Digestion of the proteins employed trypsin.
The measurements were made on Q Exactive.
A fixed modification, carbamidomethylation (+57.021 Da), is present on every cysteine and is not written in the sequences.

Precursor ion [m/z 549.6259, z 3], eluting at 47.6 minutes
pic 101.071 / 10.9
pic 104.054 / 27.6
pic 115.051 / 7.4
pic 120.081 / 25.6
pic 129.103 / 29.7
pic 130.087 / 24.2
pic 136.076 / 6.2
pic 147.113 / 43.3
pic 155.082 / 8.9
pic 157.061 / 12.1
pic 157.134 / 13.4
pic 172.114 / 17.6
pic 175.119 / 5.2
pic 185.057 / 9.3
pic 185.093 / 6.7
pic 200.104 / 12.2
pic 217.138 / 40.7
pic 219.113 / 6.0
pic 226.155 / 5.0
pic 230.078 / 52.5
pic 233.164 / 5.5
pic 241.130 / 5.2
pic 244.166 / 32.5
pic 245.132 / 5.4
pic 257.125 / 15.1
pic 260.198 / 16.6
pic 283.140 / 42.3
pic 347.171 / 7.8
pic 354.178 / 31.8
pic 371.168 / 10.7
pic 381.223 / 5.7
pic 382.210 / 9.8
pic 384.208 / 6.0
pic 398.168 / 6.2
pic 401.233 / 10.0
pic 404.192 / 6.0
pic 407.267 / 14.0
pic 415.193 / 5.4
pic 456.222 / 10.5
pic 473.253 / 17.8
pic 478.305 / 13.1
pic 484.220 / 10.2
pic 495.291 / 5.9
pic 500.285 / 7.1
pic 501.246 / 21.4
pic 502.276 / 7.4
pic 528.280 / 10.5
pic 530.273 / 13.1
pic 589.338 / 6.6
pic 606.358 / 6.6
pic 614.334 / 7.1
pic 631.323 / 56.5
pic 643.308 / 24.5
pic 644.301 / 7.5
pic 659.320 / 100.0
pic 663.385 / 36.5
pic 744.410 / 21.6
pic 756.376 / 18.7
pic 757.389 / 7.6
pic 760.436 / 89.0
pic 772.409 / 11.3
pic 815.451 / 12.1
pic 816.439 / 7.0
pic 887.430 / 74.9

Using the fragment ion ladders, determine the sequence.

The precursor at m/z 549.6259 with charge 3+ has a neutral mass of 1645.856 Da.

y series, read from the C-terminus, starting from water plus a proton (19.018):
y1 147.113: +128.095 = K
y2 260.198: +113.085 = L/I
y3 407.267: +147.069 = F
y4 478.305: +71.038 = A
y5 606.358: +128.053 = Q
y6 663.385: +57.027 = G
y7 760.436: +97.051 = P
Delta mass, final y ion to intact peptide (MH+): 886.43 = a stretch that the mass alone does not identify

Here is the b series, read from the N-terminus and starting from a proton (1.007):
b2 245.132: +244.125 = possibly F + P, or L/I + M
b3 401.233: +156.101 = R
b4 530.273: +129.040 = E
b5 659.320: +129.047 = E
b6 772.409: +113.089 = L/I
b7 887.430: +115.021 = D

So far the sequence reads [244.125 Da]REELDPGQAFLK, with masses in place of the unread parts. Mass does not tell L from I, so L stands for either.

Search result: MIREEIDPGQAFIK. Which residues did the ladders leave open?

The gap of 244.125 is MI, calculated 244.125.
Peptide mass: 1645.850 Da (calculated).

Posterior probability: 0.99
Identified fragments: imm Q at 101.071 | imm M at 104.054 | imm F at 120.081 | y1-H2O+ at 129.103 | y1-NH3+ at 130.087 | y1+ at 147.113 | internal PG at 155.082 | internal QA at 200.104 | a2+ at 217.138 | internal AF at 219.113 | b2+ at 245.132 | b4-NH3++ at 257.125 | y2+ at 260.198 | internal PGQ at 283.140 | internal QAF at 347.171 | internal PGQA at 354.178 | b3-NH3+ at 384.208 | internal DPGQ at 398.168 | b3+ at 401.233 | internal GQAF at 404.192 | y3+ at 407.267 | internal REE at 415.193 | y4+ at 478.305 | internal PGQAF at 501.246 | internal IREE at 528.280 | b4+ at 530.273 | y5-NH3+ at 589.338 | y5+ at 606.358 | internal PGQAFI at 614.334 | a5+ at 631.323 | b5+ at 659.320 | y6+ at 663.385 | a6+ at 744.410 | y7+ at 760.436 | b6+ at 772.409 | b7+ at 887.430